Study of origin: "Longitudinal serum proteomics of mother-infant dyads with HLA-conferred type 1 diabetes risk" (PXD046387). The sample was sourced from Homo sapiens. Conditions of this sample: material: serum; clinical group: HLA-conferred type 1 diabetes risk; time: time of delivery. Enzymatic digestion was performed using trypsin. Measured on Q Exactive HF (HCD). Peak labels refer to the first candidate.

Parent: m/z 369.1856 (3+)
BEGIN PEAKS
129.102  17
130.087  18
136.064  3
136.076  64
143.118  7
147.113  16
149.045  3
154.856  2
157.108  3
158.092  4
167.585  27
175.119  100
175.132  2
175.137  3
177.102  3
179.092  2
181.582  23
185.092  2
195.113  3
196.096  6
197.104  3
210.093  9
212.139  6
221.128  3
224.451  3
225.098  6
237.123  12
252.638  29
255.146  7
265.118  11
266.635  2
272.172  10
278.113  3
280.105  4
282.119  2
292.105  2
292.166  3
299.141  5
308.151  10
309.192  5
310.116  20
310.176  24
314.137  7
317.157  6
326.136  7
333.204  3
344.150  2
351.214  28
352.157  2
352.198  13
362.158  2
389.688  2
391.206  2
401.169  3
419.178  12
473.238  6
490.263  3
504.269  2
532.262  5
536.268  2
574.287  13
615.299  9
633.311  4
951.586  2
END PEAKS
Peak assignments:
m/z 147.11: y1
m/z 310.18: y2
m/z 473.24: y3
m/z 237.12: y3^2
m/z 574.29: y4
m/z 225.10: b2
m/z 362.16: b3
m/z 181.58: b3^2
m/z 419.18: b4
m/z 210.09: b4^2
m/z 532.26: b5
m/z 266.64: b5^2
m/z 633.31: b6
m/z 317.16: b6^2
m/z 129.10: y1-H2O
m/z 130.09: y1-NH3
m/z 292.17: y2-H2O
m/z 344.15: b3-H2O
m/z 401.17: b4-H2O
m/z 615.30: b6-H2O
m/z 308.15: b6-H2O^2
m/z 389.69: b7-H2O^2
m/z 197.10: a2
m/z 504.27: a5
m/z 265.12: internal-TY
m/z 282.12: internal-SHG
m/z 136.08: imm(Y)
Leading candidate: HSHGITYYK - firm, 99%
PTMs: none
Elemental formula: C51H72N14O14
Calculated mass: 1104.5352 Da
Precursor error: -0.2 ppm
From protein: Ceruloplasmin (CP, P00450)
Residues: 120-128
Observed mass: 1104.535 Da
Specificity: one end was not made by the enzyme
Residues the ladder does not order: H1-S2